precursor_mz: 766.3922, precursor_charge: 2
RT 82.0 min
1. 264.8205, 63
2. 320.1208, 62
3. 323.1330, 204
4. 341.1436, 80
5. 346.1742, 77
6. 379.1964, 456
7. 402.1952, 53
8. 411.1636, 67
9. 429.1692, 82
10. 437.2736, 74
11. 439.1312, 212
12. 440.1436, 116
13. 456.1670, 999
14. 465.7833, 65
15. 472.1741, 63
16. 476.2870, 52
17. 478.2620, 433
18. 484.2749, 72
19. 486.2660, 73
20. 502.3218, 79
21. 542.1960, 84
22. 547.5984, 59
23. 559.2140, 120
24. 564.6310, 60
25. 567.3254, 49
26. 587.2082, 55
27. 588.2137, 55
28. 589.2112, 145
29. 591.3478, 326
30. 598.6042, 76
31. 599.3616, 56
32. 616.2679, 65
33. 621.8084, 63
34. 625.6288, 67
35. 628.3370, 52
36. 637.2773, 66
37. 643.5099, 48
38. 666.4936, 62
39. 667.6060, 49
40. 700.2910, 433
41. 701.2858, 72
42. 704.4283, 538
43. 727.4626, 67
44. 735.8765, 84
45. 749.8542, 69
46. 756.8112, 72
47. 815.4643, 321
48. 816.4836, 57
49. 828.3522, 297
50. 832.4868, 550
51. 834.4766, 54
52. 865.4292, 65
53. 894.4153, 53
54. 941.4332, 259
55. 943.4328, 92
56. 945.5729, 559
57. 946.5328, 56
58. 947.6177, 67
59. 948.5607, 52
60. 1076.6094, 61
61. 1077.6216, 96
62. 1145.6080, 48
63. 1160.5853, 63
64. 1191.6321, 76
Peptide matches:
  [Glu->pyro-Glu]-ETQDMLQLLVMTK (0.75)
  another sequence or form (0.25)
Measured neutral mass: 1530.770 Da
Fragment ions: 323.1330 [b3-H2O], 341.1436 [b3], 379.1964 [y3], 456.1670 [b4], 478.2620 [y4], 486.2660 [int(MLQL)], 559.2140 [a5], 587.2082 [b5], 591.3478 [y5], 700.2910 [b6], 704.4283 [y6], 815.4643 [y7-NH3], 828.3522 [b7], 832.4868 [y7], 941.4332 [b8], 945.5729 [y8], 1076.6094 [y9], 1191.6321 [y10]

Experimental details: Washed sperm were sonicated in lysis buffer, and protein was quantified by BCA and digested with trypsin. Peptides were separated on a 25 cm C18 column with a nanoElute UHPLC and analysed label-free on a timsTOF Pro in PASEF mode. The sample: organism: Macaca fascicularis; material: sperm. Digestion: trypsin. The measurements were made on timsTOF Pro.